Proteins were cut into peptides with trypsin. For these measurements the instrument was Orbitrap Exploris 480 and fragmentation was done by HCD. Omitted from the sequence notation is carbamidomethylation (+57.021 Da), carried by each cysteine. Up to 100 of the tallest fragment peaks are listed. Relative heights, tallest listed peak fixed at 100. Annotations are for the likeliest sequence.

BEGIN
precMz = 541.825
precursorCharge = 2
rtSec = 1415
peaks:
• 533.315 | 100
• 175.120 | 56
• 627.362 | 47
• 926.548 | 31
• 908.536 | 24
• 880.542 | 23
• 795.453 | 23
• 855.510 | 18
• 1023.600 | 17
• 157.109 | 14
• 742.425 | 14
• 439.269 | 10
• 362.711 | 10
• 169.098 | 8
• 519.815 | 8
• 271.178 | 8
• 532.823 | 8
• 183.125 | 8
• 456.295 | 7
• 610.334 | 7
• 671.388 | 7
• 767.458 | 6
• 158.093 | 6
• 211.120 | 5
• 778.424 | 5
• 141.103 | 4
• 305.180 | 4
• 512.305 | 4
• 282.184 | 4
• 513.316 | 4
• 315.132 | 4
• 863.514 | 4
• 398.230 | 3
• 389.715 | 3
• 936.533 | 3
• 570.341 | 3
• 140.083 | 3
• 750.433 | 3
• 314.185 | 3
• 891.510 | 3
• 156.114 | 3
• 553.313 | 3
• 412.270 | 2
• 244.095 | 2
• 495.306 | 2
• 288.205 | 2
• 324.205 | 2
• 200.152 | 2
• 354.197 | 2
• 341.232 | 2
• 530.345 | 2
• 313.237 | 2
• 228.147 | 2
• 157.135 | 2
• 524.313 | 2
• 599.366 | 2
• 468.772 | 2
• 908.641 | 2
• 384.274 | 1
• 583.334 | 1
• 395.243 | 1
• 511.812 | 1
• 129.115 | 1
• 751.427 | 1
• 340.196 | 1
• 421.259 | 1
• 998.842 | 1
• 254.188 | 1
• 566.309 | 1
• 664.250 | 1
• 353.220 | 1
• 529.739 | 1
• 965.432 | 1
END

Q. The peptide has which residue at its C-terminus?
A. Arginine, written R.

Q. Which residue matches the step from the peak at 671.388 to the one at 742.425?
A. The gap amounts to 71.037; the matching residue is alanine (A) at residue mass 71.037.

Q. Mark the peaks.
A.
  129.115 a1
  141.103 internal-PA-CO
  157.109 y1-H2O
  158.093 y1-NH3
  169.098 internal-PA
  175.120 y1
  200.152 a2
  211.120 b2-NH3
  228.147 b2
  271.178 y2-NH3
  282.184 internal-PAL
  288.205 y2
  305.180 b6-H2O²⁺
  313.237 a3
  314.185 b6²⁺
  324.205 b3-NH3
  341.232 b3
  354.197 b7-NH3²⁺
  362.711 b7²⁺
  384.274 a4
  389.715 b8-NH3²⁺
  395.243 b4-NH3
  398.230 b8²⁺
  412.270 b4
  439.269 y4-NH3
  456.295 y4
  495.306 b5-H2O
  513.316 b5
  532.823 parent-H2O²⁺
  533.315 parent-NH3²⁺
  553.313 y5-NH3
  570.341 y5
  599.366 a6
  610.334 b6-NH3
  627.362 b6
  671.388 y6
  742.425 y7
  767.458 a8
  778.424 b8-NH3
  795.453 b8
  855.510 y8
  880.542 a9
  891.510 b9-NH3
  908.536 b9
  926.548 y9

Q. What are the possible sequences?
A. RALATNPALR [0.99]

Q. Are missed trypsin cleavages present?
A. Number missed: 1, directly after R1.